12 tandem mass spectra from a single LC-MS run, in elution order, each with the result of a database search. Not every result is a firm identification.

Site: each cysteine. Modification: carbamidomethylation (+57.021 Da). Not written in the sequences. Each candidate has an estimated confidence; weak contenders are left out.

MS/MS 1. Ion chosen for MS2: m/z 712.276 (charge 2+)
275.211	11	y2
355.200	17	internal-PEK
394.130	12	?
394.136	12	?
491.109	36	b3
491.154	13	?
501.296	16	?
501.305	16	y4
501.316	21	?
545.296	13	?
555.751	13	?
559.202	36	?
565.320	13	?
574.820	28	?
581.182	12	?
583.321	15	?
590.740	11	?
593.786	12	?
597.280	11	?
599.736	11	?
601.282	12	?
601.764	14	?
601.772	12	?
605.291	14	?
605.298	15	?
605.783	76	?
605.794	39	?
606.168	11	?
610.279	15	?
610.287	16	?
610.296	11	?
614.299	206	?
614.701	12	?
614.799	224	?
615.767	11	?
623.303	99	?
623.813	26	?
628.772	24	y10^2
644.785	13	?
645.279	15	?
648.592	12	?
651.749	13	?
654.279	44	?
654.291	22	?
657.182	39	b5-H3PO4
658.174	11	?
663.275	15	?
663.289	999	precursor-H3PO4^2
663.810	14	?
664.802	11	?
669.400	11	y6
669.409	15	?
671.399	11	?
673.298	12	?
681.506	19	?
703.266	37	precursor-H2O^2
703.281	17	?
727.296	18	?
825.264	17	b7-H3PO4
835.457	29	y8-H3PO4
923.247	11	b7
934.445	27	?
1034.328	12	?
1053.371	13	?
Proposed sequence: S(ph)RS(ph)PS(ph)PAPEKK
Assignment confidence: doubtful
Next best: none

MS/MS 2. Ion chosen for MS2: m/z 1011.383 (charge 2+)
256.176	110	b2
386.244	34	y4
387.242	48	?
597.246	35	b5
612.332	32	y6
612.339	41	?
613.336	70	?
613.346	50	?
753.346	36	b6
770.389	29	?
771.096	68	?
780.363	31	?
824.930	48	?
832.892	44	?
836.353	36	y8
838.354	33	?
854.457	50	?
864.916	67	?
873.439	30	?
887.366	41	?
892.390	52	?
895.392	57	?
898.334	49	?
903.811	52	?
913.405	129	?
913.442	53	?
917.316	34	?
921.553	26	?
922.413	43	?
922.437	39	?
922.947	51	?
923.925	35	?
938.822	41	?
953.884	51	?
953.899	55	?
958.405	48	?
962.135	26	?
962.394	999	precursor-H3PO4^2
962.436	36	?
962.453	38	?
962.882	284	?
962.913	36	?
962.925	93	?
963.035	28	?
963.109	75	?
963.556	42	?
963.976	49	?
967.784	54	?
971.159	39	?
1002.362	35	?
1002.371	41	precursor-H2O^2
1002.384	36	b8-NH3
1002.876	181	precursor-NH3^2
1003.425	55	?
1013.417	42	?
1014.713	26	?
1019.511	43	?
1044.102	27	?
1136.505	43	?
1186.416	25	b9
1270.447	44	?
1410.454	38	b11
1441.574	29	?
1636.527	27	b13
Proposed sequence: RVS(ph)SSRS(ph)VS(ph)GS(ph)PEPAAK
Assignment confidence: doubtful
Next best: RVSS(ph)SRS(ph)VS(ph)GS(ph)PEPAAK [doubtful]; RVSSS(ph)RS(ph)VS(ph)GS(ph)PEPAAK [doubtful]
The site of the modification is ambiguous.

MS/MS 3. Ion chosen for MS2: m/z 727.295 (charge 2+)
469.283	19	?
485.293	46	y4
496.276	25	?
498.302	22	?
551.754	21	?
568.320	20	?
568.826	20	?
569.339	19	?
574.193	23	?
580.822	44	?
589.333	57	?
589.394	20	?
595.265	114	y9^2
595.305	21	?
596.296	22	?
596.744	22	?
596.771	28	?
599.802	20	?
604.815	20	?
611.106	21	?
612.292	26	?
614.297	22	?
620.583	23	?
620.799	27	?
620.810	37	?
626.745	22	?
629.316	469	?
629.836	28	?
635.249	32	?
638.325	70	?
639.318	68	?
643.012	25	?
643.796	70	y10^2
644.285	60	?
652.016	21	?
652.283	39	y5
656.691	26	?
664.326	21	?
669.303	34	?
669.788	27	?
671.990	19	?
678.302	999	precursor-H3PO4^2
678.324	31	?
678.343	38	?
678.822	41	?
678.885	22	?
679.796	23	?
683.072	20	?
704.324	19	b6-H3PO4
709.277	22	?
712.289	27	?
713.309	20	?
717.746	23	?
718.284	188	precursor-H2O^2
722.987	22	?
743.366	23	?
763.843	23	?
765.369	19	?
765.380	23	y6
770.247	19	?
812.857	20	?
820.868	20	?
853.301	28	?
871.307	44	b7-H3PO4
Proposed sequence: S(ph)PS(ph)RTLS(ph)PGRR
Assignment confidence: doubtful
Next best: S(ph)PSRT(ph)LS(ph)PGRR [doubtful]
The site of the modification is ambiguous.

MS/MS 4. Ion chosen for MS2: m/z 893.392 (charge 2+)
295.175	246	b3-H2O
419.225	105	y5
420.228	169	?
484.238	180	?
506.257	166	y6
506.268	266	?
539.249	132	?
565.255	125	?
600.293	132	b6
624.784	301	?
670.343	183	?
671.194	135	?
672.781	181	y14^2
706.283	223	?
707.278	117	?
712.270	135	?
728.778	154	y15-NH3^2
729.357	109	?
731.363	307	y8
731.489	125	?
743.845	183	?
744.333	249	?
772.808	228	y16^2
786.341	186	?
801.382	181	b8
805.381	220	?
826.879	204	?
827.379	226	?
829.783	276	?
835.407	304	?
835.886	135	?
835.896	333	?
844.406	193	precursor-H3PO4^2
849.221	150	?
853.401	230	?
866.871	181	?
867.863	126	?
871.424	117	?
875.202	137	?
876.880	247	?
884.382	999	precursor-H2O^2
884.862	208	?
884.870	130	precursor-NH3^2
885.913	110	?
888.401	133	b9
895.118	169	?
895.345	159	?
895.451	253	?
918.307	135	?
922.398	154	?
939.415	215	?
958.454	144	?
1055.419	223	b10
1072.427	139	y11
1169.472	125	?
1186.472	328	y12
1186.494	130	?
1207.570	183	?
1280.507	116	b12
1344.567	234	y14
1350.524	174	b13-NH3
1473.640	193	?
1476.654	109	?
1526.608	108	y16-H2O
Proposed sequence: QIAESANSSS(ph)PQSSAGGK
Assignment confidence: leaning
Next best: QIAESANSS(ph)SPQSSAGGK [doubtful]; QIAESANS(ph)SSPQSSAGGK [doubtful]
The site of the modification is ambiguous.

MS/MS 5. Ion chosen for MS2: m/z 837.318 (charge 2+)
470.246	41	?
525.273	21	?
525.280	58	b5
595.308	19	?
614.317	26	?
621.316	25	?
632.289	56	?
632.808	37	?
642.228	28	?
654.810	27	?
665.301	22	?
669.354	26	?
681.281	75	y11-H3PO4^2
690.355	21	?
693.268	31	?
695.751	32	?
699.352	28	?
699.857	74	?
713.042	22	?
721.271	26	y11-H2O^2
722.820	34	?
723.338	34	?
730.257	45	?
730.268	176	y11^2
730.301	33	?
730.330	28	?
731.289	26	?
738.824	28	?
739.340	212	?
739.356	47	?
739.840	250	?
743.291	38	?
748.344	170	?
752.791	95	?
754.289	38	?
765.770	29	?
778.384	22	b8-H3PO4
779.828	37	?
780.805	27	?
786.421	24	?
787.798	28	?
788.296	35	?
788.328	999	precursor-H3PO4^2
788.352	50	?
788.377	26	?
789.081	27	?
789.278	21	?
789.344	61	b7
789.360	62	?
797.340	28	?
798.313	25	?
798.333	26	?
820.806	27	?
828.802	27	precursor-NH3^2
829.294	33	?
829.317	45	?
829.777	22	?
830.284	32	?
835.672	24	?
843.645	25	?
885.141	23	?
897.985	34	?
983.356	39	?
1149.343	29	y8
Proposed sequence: VDGPRS(ph)PSY(ph)GRS(ph)R
Assignment confidence: doubtful
Next best: VDGPRSPS(ph)Y(ph)GRS(ph)R [doubtful]
The site of the modification is ambiguous.

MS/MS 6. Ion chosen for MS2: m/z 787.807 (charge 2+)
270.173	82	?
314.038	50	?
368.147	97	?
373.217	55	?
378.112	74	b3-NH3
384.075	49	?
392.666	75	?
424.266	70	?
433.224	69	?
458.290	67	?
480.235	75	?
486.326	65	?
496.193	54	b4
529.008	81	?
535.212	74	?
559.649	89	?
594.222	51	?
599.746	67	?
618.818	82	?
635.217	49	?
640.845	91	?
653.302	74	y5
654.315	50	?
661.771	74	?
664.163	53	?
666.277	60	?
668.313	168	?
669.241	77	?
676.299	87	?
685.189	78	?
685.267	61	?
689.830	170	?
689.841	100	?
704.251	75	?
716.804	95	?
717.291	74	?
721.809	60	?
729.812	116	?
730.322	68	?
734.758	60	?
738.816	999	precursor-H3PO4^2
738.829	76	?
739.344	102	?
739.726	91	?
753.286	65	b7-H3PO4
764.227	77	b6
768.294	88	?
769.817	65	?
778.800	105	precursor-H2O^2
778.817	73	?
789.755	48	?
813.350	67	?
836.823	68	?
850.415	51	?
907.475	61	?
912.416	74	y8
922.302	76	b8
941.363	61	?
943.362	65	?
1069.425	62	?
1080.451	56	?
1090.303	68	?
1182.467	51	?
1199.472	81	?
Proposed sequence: RS(ph)ATS(ph)TSAS(ph)PTLR
Assignment confidence: doubtful
Next best: RSAT(ph)S(ph)TSAS(ph)PTLR [doubtful]
The site of the modification is ambiguous.

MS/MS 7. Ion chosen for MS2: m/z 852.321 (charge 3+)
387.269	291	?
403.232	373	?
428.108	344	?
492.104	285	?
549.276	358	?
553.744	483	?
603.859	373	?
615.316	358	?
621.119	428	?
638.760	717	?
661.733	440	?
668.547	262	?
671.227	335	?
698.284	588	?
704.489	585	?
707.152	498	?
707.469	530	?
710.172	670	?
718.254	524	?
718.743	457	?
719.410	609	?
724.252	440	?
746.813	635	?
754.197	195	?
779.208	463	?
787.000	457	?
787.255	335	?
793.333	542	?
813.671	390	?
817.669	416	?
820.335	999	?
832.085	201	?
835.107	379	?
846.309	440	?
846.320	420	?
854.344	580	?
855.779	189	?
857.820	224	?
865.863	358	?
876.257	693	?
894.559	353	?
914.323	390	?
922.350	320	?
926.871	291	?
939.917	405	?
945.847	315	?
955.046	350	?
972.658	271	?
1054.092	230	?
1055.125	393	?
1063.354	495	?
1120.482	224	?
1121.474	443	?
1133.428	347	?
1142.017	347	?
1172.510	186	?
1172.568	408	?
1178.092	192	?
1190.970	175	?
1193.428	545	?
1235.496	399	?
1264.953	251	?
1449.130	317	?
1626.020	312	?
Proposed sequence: no peptide assigned

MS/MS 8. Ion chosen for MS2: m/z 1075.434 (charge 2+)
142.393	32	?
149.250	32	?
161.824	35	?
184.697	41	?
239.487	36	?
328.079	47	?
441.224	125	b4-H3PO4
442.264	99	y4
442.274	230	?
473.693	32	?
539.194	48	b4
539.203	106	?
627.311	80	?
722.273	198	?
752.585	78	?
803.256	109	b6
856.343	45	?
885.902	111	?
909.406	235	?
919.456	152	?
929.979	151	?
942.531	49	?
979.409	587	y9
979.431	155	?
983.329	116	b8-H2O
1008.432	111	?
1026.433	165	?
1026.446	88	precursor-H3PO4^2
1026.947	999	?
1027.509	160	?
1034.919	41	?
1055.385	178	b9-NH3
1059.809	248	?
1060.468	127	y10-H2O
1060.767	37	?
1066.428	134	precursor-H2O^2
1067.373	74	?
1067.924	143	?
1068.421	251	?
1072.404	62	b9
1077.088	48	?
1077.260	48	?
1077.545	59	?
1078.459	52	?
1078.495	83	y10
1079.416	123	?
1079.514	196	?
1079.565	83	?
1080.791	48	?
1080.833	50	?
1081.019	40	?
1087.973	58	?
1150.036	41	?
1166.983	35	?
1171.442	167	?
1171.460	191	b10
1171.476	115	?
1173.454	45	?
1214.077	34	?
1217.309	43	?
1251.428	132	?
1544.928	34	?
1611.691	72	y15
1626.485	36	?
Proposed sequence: RS(ph)SQPS(ph)PTAVPASDS(ph)PPTK
Assignment confidence: doubtful
Next best: RSS(ph)QPS(ph)PTAVPASDS(ph)PPTK [doubtful]; RS(ph)SQPS(ph)PTAVPAS(ph)DSPPTK [doubtful]
The site of the modification is ambiguous.

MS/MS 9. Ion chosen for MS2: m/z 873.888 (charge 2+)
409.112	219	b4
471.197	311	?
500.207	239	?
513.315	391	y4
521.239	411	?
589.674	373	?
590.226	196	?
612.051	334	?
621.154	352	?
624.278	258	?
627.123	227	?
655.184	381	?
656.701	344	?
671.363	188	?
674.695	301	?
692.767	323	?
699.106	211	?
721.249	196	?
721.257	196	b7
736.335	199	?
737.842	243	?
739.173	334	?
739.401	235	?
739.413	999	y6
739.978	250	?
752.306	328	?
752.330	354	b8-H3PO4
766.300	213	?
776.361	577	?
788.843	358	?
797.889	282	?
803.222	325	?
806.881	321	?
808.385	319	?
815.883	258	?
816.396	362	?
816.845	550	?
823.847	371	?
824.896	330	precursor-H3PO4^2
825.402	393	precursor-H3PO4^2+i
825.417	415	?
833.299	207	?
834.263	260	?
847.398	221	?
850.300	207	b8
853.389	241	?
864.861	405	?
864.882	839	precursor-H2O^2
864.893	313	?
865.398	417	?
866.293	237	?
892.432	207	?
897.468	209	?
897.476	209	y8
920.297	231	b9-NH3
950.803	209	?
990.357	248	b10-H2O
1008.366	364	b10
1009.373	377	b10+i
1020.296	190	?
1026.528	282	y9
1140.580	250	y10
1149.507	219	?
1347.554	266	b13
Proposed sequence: GPSS(ph)PTNESAPELPQR
Assignment confidence: tentative
Next best: GPS(ph)SPTNESAPELPQR [doubtful]
The site of the modification is ambiguous.

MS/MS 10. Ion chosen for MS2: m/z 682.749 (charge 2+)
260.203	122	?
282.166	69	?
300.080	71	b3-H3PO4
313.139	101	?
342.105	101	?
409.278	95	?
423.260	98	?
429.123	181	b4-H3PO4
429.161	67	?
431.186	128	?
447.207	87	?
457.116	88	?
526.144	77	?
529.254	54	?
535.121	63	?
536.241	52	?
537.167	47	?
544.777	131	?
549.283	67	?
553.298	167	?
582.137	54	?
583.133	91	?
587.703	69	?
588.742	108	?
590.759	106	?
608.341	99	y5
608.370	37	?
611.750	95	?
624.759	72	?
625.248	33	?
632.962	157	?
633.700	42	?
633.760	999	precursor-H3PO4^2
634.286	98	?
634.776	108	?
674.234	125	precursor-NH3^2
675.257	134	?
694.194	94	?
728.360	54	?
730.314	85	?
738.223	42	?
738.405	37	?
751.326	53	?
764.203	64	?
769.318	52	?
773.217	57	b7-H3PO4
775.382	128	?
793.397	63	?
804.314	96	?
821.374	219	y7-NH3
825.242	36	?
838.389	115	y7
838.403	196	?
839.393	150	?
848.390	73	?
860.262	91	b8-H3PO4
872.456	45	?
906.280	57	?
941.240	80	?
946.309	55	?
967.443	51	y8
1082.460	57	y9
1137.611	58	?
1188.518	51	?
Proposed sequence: DS(ph)DEDDNSFLK
Assignment confidence: confident
Next best: none

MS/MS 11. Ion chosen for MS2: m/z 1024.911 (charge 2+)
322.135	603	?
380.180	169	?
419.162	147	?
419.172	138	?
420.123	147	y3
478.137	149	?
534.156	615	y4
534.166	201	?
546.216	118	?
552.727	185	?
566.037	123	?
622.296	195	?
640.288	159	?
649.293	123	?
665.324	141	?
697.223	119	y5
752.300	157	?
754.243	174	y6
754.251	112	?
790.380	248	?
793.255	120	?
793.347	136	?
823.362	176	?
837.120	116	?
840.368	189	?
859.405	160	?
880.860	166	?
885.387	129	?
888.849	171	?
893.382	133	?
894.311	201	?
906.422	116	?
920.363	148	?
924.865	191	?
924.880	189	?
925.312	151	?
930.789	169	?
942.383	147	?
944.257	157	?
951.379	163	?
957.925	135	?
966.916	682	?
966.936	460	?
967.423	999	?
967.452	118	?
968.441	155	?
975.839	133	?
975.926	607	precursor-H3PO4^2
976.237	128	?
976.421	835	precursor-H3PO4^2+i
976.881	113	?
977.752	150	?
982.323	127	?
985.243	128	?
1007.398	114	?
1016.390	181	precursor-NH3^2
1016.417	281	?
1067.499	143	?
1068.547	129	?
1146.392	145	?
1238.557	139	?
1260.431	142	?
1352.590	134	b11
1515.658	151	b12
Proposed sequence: QKFM(ox)CEVQVEGYNY(ph)TG
Assignment confidence: doubtful
Next best: none

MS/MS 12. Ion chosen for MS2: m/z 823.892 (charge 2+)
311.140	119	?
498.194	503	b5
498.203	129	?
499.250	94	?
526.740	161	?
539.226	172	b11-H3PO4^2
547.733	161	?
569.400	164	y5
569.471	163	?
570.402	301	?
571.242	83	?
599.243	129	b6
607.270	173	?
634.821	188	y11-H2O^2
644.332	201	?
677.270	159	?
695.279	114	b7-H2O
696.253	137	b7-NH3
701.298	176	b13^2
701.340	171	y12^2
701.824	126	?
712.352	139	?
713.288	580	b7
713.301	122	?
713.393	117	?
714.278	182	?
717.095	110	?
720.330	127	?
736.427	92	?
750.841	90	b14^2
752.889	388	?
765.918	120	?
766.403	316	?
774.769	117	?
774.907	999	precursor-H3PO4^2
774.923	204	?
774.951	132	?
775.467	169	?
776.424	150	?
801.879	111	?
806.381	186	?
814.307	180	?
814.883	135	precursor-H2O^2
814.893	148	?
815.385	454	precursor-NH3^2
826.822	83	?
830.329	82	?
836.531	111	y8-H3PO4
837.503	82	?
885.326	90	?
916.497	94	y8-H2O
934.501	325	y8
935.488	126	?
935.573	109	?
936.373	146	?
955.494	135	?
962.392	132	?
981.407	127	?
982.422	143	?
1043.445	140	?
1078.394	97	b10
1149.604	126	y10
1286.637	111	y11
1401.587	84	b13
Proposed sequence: TGSDHTNPTS(ph)PLLVK
Assignment confidence: fairly confident
Next best: TGSDHTNPT(ph)SPLLVK [doubtful]
The site of the modification is ambiguous.

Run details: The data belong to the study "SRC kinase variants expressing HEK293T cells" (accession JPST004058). Source species: Homo sapiens. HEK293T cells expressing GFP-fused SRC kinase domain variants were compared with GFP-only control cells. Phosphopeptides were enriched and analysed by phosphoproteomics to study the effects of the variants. Recorded for this sample: strain: HEK293T; material: cell lysate; extract: TiO2 phosphopeptide enrichment. Digested with trypsin.